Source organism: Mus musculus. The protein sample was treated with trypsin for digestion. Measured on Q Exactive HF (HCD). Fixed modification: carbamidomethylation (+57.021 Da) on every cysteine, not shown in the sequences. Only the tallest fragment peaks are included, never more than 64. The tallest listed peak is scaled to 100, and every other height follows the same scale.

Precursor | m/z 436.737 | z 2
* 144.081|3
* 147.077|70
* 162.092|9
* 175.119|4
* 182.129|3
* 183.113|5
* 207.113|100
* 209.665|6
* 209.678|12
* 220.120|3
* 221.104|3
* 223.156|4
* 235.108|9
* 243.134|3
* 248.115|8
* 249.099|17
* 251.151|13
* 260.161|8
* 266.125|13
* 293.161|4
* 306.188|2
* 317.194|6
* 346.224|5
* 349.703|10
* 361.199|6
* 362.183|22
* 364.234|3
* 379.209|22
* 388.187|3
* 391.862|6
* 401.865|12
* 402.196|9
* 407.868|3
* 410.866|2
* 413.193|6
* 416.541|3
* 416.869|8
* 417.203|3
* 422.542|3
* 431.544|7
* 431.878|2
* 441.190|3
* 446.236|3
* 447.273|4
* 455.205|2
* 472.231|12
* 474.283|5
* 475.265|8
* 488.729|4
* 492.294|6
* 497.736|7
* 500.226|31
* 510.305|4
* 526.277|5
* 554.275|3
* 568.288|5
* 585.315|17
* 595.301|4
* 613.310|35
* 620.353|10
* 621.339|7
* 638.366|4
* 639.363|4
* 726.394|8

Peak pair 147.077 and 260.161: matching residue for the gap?
Difference 113.084, in line with leucine or isoleucine (L/I) (residue mass 113.084).

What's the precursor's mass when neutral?
Take the m/z, subtract 1.00728, multiply what remains by 2, and you get 871.459 Da.

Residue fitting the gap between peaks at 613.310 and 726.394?
The difference is 113.084, which corresponds to leucine or isoleucine (L/I), residue mass 113.084.

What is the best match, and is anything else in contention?
SFQHLLQ (prob. 95%)

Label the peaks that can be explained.
207.113 -> a2; 147.077 -> y1; 613.310 -> b5; 500.226 -> b4; 379.209 -> QHL internal; 585.315 -> a5; 266.125 -> QH internal; 251.151 -> HL internal; 472.231 -> a4; 235.108 -> b2; 260.161 -> y2; 726.394 -> b6; 621.339 -> y5-NH3; 413.193 -> FQH internal; 492.294 -> y4-H2O; 526.277 -> FQHL internal; 510.305 -> y4; 595.301 -> b5-H2O; 223.156 -> HL-CO internal; 638.366 -> y5; 364.234 -> HLL internal; 243.134 -> y2-NH3

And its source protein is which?
Alpha-1-antitrypsin 1-1 (Serpina1a, P07758), residues 113 to 119 (not unique: other genes encoding it, 4).

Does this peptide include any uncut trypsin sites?
There are none.